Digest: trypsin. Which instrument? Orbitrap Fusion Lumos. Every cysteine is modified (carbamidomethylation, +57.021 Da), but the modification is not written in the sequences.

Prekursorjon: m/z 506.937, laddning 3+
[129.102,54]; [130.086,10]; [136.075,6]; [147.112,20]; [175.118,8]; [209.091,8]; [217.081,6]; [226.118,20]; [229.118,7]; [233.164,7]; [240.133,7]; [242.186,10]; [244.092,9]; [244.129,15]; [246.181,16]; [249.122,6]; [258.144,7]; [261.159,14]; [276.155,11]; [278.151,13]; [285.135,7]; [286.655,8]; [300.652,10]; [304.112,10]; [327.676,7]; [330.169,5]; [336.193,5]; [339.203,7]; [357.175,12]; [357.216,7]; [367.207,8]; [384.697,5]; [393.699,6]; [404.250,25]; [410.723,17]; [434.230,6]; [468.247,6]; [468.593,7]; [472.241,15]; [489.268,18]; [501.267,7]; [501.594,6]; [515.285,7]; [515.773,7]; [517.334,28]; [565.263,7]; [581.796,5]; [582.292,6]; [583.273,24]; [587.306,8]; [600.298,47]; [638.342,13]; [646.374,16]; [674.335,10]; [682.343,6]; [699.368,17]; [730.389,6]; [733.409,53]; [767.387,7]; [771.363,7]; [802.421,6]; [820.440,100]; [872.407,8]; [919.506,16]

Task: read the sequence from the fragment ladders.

For precursor m/z 506.937 and charge 3+: neutral mass 1517.789 Da.

Starting from water plus a proton (19.018), the y series reads from the C-terminus:
y1 147.112: +128.094 = K
y2 276.155: +129.043 = E
y3 404.250: +128.095 = K
y4 517.334: +113.084 = L/I
y5 646.374: +129.040 = E
y6 733.409: +87.035 = S
y7 820.440: +87.031 = S
y8 919.506: +99.066 = V
The gap from the last y ion to the whole peptide (MH+) is 599.29, which corresponds to a gap, left open

b ions, from the N-terminus, starting at a proton (1.007):
b2 244.129: +243.122 = possibly D + K, or R + S (order not shown)
b3 357.216: +113.087 = L/I
b4 472.241: +115.025 = D
b5 600.298: +128.057 = Q
b6 699.368: +99.070 = V

What the steps support is [243.122 Da]LDQVSSELKEK; they leave the rest open. Each L may be isoleucine.

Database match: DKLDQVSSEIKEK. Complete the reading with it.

- DK: calculated 243.122, observed 243.122
Whole peptide: calculated 1517.794 Da, measured 1517.789.

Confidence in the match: firm
Fragment assignments:
ion	m/z
y1+	147.112
y2+	276.155
y3+	404.250
y4+	517.334
y5+	646.374
y6+	733.409
y6++	367.207
y7+	820.440
y7++	410.723
y8+	919.506
y10++	581.796
y11++	638.342
y12+++	468.593
b2+	244.129
b3+	357.216
b4+	472.241
b5+	600.298
b5++	300.652
b6+	699.368
b7++	393.699
y1-H2O+	129.102
y1-NH3+	130.086
y2-H2O+	258.144
y7-H2O+	802.421
y9-H2O++	515.285
y9-NH3++	515.773
b2-H2O+	226.118
b3-H2O+	339.203
b5-H2O+	582.292
b5-NH3+	583.273
b6-NH3+	682.343
b7-H2O++	384.697
precursor-NH3+++	501.267
internal SE	217.081
internal LD	229.118
internal KL	242.186
internal DQ	244.092
internal SSE	304.112
internal LDQ	357.175